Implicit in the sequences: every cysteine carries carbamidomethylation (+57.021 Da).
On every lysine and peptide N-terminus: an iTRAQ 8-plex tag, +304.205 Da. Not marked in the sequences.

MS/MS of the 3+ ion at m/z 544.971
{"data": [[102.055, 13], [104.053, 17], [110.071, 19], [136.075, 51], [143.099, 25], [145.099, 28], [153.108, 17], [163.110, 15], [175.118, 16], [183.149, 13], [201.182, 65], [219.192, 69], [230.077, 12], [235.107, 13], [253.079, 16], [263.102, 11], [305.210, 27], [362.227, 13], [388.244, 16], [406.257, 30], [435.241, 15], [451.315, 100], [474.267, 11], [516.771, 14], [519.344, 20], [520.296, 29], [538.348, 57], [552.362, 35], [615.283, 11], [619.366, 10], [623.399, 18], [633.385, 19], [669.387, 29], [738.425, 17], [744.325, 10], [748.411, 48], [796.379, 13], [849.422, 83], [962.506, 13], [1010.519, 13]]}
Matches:
- TLNDFDATK, near certain
PTMs: only the fixed ones
Elemental formula: C58[13C]14H117N17[15N]2O23
Calculated mass: 1631.8980 Da
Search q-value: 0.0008
Protein match: Putative myosin heavy chain, muscle-like (C7M84_008710, A0A3R7P1J2)
Residues: 32-40
Observed mass: 1631.891 Da
Residues whose order the peaks leave open: none
Explained peaks: 451.315 is y1+; 748.411 is b4+; 552.362 is y2+; 406.257 is b1+; 305.210 is cleaved tag; 519.344 is b2+; 633.385 is b3+; 623.399 is y3+; 738.425 is y4+

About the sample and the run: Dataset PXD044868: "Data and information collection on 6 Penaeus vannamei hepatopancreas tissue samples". Sampled organism(s): Penaeus vannamei. Digestion of the proteins employed trypsin. Which instrument? Q Exactive HF.